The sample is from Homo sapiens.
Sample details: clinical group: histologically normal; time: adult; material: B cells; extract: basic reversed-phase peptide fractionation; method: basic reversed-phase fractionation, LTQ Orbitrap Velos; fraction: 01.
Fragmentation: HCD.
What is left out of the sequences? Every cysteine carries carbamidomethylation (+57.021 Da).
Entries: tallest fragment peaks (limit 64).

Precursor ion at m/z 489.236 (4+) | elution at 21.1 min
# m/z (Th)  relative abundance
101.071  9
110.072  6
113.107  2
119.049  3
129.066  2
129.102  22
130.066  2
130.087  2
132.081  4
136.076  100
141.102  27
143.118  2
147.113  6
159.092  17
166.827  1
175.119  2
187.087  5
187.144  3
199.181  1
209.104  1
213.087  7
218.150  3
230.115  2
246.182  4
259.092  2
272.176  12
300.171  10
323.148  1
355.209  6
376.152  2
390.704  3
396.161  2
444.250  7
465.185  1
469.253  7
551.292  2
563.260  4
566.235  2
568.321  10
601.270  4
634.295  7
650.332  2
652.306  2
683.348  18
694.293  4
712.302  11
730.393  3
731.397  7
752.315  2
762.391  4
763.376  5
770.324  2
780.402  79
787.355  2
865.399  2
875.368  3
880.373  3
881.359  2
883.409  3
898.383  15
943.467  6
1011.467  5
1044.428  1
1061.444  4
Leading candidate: IWGNHSSTQYPDVNHAK
Probability correct: 99%
Modifications: none; Elemental formula: C86H124N26O27; Calculated mass: 1952.9129 Da; Explained intensity: 72%; Cleavages seen: 10 of 16; From protein: Malate dehydrogenase, cytoplasmic (MDH1, P40925); Taxon: Homo sapiens; Precursor neutral mass: 1952.915 Da; Residues the ladder does not order: I1-W2, G3-T8
Peak labels:
| m/z | ion |
|---|---|
| 136.08 | immonium Y |
| 780.40 | y7 |
| 129.10 | y1-H2O |
| 683.35 | y6 |
| 159.09 | immonium W |
| 272.18 | a2 |
| 568.32 | y5 |
| 300.17 | b2 |
| 101.07 | immonium Q |
| 213.09 | int(PD) |
| 469.25 | y4 |
| 634.30 | int(PDVNHA) |
| 943.47 | y8 |
| 147.11 | y1 |
| 355.21 | y3 |
| 110.07 | immonium H |
| 763.38 | y7-NH3 |
| 1011.47 | b9 |
| 762.39 | y7-H2O |
| 563.26 | int(PDVNH) |
| 218.15 | y2 |
| 390.70 | y7^2 |
| 883.41 | b8 |
| 130.09 | y1-NH3 |
| 865.40 | b8-H2O |
| 230.12 | int(TQ) |
| 551.29 | y5-NH3 |
| 376.15 | int(YPD) |
| 396.16 | int(GNHS) |
| 323.15 | int(NHA) |
| 209.10 | int(HA) |